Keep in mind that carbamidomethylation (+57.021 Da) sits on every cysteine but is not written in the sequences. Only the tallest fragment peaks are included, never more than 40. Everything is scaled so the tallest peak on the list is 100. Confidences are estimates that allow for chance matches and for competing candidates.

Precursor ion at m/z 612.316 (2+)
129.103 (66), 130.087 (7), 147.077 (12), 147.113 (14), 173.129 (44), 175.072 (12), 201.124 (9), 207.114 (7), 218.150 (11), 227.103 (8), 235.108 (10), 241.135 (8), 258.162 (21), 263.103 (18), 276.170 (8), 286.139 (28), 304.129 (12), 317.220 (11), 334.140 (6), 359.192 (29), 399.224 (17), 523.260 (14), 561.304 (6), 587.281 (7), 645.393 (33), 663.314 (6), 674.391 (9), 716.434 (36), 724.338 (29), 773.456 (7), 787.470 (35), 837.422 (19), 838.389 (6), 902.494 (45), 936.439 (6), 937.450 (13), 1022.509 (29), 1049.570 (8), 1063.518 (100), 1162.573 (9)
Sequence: SSFDAASQIVAK
How sure: 99%
Modified residues: none | Monoisotopic mass: 1222.6194 Da | Matched intensity: 41% | Bond coverage: 8 of 11 | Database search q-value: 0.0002 | Protein's organism: Sordaria macrospora | Order taken from the database: S7-I9
Matched peaks:
129.103	y1-H2O
130.087	y1-NH3
147.077	a2
147.113	y1
175.072	b2
201.124	y2-NH3
218.150	y2
304.129	b3-H2O
317.220	y3
334.140	int. FDA
645.393	y6
716.434	y7
787.470	y8
902.494	y9
1049.570	y10

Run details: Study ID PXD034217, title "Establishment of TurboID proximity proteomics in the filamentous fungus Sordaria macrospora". The material is from Sordaria macrospora. Recorded for this sample: material: mycelium; medium: Sordaria Westergaard's medium with 50 nM biotin and 40 mg/L arginine; time: 4 days growth; treatment: biotin boost 10 µM, 30 min; extract: biotin affinity purification (Strep-Tactin). Protease used: trypsin. Spectrometer: Q Exactive HF. Fragment peaks have been charge-reduced to 1+ wherever their charge could be determined.